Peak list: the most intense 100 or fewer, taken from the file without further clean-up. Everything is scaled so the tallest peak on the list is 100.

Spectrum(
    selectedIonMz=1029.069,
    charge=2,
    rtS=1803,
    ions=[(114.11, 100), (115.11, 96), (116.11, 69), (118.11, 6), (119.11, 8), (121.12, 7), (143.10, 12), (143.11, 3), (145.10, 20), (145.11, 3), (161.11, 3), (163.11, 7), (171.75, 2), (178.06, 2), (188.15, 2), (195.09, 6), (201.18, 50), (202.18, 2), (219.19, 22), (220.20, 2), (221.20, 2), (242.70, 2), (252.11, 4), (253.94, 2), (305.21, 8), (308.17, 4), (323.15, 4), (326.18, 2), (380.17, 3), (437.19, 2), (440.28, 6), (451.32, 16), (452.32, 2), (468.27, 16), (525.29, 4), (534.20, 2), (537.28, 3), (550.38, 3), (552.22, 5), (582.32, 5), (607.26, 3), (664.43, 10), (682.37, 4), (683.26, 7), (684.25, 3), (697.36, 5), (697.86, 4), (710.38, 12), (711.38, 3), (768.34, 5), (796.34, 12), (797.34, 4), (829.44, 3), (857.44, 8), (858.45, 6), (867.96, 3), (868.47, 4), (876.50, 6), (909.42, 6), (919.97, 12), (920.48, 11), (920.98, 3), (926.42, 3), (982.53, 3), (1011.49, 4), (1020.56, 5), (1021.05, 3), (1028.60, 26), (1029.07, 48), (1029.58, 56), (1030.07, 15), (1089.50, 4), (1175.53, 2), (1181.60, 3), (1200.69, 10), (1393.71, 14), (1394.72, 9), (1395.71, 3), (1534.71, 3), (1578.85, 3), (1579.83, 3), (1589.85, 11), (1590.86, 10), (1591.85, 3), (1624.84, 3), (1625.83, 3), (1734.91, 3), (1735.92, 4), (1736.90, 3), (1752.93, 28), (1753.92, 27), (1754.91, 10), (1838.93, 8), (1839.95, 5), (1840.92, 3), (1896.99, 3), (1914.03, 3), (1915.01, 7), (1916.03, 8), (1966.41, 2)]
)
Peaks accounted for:
mz,ion
451.32,y1 +K[iTRAQ8plex]
550.38,y2 +V
664.43,y3 +N
876.50,y5 +PD
1200.69,y8 +PAR
1589.85,y12
468.27,b1 +[iTRAQ8plex]-Y
525.29,b2 +G
582.32,b3 +G
710.38,b4 +Q
857.44,b5 +F
1393.71,b10
697.36,b10(2+)
440.28,a1
1020.56,p-NH3(2+)
1029.07,p(2+)
305.21,whole tag
114.11,reporter
115.11,reporter
116.11,reporter
118.11,reporter
119.11,reporter
121.12,reporter
452.32,y1 iso1
697.86,b10(2+) iso1
711.38,b4 iso1
858.45,b5 iso1
1021.05,p-NH3(2+) iso1
1029.58,p(2+) iso1
1030.07,p(2+) iso2
1394.72,b10 iso1
1590.86,y12 iso1
Proposed sequence: [iTRAQ8plex]-YGGQFPARPDNVK[iTRAQ8plex]
P(correct): 0.99
Modified residues: an iTRAQ 8-plex tag on the N-terminus and an iTRAQ 8-plex tag on K13
Elemental formula: C79[13C]14H145N25[15N]2O25
Bond coverage: 9 of 12
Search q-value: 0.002
Precursor neutral mass: 2056.123 Da
Stretches of unproven order: P6-R8, P9-D10

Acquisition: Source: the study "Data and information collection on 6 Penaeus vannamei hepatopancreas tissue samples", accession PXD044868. Organism: Penaeus vannamei. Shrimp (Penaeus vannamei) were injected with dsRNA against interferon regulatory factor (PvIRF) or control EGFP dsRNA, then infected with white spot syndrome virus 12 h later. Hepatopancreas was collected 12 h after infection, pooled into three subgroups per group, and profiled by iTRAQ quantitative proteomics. Recorded for this sample: material: hepatopancreas; treatment: white spot syndrome virus infection; time: 12 h post infection. Digestion enzyme: trypsin. Acquisition instrument: Q Exactive HF.